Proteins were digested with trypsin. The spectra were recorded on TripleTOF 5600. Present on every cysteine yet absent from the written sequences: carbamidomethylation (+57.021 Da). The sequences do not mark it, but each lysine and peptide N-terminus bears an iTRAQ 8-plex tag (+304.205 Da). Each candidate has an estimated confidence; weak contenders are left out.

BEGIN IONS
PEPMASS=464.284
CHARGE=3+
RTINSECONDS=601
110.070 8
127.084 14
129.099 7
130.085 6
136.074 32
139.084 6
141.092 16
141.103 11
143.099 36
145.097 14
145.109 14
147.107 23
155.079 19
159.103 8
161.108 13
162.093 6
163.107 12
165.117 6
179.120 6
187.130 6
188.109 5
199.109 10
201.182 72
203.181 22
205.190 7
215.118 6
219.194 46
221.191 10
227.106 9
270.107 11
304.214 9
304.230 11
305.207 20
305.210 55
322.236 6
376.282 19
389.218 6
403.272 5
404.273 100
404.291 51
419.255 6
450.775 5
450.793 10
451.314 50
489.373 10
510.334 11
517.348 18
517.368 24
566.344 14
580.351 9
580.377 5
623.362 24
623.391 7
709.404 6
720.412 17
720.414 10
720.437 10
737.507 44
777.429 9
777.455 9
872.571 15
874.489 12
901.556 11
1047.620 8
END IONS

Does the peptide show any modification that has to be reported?
None to report.

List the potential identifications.
VIPGPGDK
Conf.: high, 99%
Alternatives: none

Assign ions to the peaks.
451.314 -> y1, 566.344 -> y2, 623.362 -> y3, 720.414 -> y4, 777.429 -> y5, 389.218 -> y5 2+, 874.489 -> y6, 404.273 -> b1, 517.368 -> b2, 376.282 -> a1, 489.373 -> a2, 270.107 -> int. PGD, 305.210 -> intact tag

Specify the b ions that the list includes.
b1 and b2.